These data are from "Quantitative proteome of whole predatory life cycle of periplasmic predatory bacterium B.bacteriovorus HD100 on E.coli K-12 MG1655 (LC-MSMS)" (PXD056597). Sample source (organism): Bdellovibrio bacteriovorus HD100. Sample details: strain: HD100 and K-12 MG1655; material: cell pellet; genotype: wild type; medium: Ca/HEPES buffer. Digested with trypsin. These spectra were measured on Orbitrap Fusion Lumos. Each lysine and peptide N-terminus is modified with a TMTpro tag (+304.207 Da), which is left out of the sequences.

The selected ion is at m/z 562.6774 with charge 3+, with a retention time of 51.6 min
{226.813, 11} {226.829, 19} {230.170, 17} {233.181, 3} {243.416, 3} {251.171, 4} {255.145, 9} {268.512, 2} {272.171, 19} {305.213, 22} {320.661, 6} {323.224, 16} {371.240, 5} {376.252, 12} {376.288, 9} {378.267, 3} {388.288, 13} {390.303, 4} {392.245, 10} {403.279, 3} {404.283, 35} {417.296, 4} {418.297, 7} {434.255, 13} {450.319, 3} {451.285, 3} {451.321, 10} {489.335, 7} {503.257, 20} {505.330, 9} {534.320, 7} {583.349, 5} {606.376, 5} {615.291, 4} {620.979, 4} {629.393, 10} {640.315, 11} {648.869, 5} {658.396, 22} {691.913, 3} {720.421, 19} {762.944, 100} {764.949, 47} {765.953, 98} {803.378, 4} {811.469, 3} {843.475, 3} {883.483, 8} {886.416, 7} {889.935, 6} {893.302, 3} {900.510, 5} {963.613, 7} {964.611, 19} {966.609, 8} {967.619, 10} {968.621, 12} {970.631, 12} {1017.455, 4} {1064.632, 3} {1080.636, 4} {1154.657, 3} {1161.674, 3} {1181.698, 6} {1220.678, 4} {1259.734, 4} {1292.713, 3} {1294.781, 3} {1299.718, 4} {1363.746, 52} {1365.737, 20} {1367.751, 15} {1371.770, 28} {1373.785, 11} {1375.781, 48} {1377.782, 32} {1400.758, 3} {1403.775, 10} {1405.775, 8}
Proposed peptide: SLTNYKVPR
P(correct): 90%
Bond coverage: 7 of 8
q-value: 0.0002
Source protein: Long-chain-fatty-acid--CoA ligase (fadD, Q6MM42)
Location: 520-528
Peak annotations: 255.15 y2-NH3, 272.17 y2, 305.21 whole tag, 371.24 y3, 392.25 b1, 505.33 b2, 606.38 b3, 658.40 b6++, 720.42 b4, 883.48 b5, 966.61 y5, 967.62 y5 isotope, 1181.70 y7, 1294.78 y8